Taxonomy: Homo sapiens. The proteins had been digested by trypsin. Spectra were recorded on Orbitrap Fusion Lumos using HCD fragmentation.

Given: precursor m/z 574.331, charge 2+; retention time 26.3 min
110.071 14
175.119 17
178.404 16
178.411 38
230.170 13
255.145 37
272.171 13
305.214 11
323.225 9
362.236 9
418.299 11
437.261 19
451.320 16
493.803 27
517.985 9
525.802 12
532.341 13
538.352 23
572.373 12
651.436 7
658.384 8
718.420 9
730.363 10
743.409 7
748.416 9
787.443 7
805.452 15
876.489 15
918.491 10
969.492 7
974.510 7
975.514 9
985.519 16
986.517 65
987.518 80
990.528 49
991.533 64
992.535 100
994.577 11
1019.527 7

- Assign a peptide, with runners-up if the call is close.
    (+304.21)-LNWSAPR: 99%

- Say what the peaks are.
  m/z 175.119: y1
m/z 272.171: y2
m/z 730.363: y6
m/z 418.299: b1
m/z 532.341: b2
m/z 718.420: b3
m/z 805.452: b4
m/z 876.489: b5
m/z 255.145: y2-NH3
m/z 787.443: b4-H2O
m/z 305.214: whole tag

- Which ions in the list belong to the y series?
  y1, y2 and y6.